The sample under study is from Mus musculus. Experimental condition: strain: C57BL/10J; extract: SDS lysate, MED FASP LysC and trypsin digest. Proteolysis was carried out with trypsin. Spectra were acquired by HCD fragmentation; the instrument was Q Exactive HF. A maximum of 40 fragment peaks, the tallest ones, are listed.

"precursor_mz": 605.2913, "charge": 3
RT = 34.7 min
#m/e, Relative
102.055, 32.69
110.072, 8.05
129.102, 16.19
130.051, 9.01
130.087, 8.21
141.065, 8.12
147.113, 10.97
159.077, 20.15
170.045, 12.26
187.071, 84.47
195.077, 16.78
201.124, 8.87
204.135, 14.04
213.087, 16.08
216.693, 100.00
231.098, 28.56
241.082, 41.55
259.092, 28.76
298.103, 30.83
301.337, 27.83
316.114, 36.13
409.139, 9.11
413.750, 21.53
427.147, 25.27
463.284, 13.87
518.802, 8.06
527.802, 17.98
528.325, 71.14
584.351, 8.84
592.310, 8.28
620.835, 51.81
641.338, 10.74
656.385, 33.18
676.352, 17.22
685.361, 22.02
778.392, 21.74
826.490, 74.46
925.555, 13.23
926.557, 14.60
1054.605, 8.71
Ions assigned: a1 at 102.055, y1-18 at 129.102, y1-17 at 130.087, y1 at 147.113, internal-EG-28 at 159.077, internal-EG at 187.071, y2 at 204.135, a2 at 231.098, b2-18 at 241.082, b2 at 259.092, b3-18 at 298.103, b3 at 316.114, y8^2 at 413.750, b4-18 at 427.147, y9^2 at 463.284, y10-18^2 at 518.802, y10^2 at 527.802, y5 at 528.325, y12^2 at 620.835, y6 at 656.385, y13-18^2 at 676.352, y13^2 at 685.361, y15^2 at 778.392, y8 at 826.490, y9 at 925.555, y9 iso1 at 926.557, y10 at 1054.605
Assignment: EEGEEGEEVGLQPRAGK
Est. probability: 99%
Other possibilities: none
Calculated mass: 1812.8490 Da
Backbone bonds with an ion: 11 of 16
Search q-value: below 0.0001
Source protein: Capping protein-inhibiting regulator of actin dynamics (Cracd, Q5PR69)
Protein positions: 284-300
Precursor neutral mass: 1812.852 Da